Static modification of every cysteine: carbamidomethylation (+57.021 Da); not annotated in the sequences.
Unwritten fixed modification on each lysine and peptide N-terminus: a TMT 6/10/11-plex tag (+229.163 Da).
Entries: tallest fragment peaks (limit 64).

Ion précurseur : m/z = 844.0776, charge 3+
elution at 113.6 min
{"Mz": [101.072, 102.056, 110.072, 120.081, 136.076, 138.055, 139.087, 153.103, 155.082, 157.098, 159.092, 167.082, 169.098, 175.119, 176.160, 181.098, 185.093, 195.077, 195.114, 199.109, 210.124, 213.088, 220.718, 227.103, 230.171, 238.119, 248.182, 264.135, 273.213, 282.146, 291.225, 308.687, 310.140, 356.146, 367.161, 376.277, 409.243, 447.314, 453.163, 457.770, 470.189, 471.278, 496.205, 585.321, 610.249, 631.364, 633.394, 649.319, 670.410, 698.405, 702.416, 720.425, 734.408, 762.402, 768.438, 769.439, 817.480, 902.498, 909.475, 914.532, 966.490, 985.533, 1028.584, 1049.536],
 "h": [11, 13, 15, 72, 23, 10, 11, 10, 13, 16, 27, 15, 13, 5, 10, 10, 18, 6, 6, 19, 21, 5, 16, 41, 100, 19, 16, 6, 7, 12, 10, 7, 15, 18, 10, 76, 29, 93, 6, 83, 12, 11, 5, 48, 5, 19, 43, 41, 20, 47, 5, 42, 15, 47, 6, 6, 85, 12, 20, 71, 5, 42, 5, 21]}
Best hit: M(ox)ASNIFGT(ph)PEENPPSWAK
Estimated confidence: 99%
Modifications: oxidation on M1 and phosphorylation on T8 | Theoretical neutral mass: 2529.2017 Da | Precursor mass error: +3.7 ppm | Bond coverage: 11 of 17 | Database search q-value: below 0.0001 | Observed mass: 2529.211 Da | Residues the ladder does not order: M1-N4, T8-E11
Peak labels:
mz,ion
102.06,imm E
120.08,imm F
157.10,int. PS-CO
159.09,imm W
167.08,int. PS-H2O
185.09,int. PS
195.11,int. PP
199.11,int. PE-CO
227.10,int. PE
230.17,cleaved tag
264.14,int. PPS-H2O
282.15,int. PPS
308.69,y3-NH3++
356.15,int. PEE
376.28,y1
409.24,y5++
447.31,y2
457.77,y6++
470.19,int. PEEN
471.28,b3-CH4SO
585.32,b4-CH4SO
633.39,y3
649.32,b4
698.41,b5-CH4SO
702.42,y4-H2O
720.43,y4
734.41,a5
762.40,b5
817.48,y5
902.50,b7-CH4SO
909.48,b6
914.53,y6
966.49,b7
1028.58,y7
1049.54,b8-H3PO4

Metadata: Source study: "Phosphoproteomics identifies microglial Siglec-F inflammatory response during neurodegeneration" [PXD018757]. Sample source (organism): Mus musculus. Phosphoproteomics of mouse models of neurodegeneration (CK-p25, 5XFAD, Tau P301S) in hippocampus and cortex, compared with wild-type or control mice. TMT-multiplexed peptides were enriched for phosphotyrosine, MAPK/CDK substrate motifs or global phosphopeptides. Experimental condition: method: TMT labelled, phosphopeptide enrichment, LC-MS/MS. The proteins underwent trypsin digestion. The spectra were recorded with HCD fragmentation.